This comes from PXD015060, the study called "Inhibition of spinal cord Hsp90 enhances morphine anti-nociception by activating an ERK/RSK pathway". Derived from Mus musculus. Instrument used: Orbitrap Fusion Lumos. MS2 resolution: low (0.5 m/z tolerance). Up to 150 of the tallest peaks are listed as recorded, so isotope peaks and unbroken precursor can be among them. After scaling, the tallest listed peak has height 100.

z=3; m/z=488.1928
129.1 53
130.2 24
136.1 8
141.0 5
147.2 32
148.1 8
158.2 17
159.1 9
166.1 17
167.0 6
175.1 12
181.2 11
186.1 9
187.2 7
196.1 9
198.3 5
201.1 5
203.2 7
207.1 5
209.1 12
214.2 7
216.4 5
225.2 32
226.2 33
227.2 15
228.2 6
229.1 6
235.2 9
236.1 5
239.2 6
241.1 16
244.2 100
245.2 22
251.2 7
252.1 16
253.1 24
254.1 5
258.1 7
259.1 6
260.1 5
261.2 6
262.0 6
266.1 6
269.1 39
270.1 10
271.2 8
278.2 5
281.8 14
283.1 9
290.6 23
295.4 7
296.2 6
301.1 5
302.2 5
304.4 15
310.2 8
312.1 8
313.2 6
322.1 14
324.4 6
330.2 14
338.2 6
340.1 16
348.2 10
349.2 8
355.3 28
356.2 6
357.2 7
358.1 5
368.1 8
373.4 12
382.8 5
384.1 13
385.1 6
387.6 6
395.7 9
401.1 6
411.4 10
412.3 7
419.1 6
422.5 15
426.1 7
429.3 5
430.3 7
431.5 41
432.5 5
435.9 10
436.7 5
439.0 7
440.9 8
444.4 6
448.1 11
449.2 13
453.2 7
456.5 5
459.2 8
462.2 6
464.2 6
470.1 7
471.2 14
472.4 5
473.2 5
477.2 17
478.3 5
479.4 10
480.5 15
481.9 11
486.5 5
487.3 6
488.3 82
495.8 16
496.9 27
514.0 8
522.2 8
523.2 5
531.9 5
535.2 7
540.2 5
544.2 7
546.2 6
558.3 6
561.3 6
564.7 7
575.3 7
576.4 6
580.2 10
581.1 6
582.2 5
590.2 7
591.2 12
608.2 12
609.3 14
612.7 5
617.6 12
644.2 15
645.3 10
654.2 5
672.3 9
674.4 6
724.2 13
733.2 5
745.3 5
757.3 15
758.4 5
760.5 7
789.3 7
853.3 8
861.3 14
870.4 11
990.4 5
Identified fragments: 147.2 -> y1, 244.2 -> y2, 373.4 -> y3, 575.3 -> y5, 269.1 -> b2, 384.1 -> b3, 471.2 -> b4, 608.2 -> b5, 129.1 -> y1-H2O, 226.2 -> y2-H2O, 395.7 -> b7-H3PO4^2, 479.4 -> b8-H2O^2, 561.3 -> b10-H3PO4^2, 496.9 -> y8^2 or b9-H3PO4^2, 472.4 -> b4 iso1
Rank 1: MHDSHLS[+79.9663]SDEPK
How sure: fairly confident
Close rivals: MHDSHLSS[+79.9663]DEPK (doubtful)
PTMs: phosphorylation on S7 | Error: -2.0 ppm | Backbone bonds with an ion: 8 of 11 | Protein: Excitatory amino acid transporter 2 (Slc1a2, P43006) | Species: Mus musculus | Stretches of unproven order: M1-H2, L6-S7, S8-D9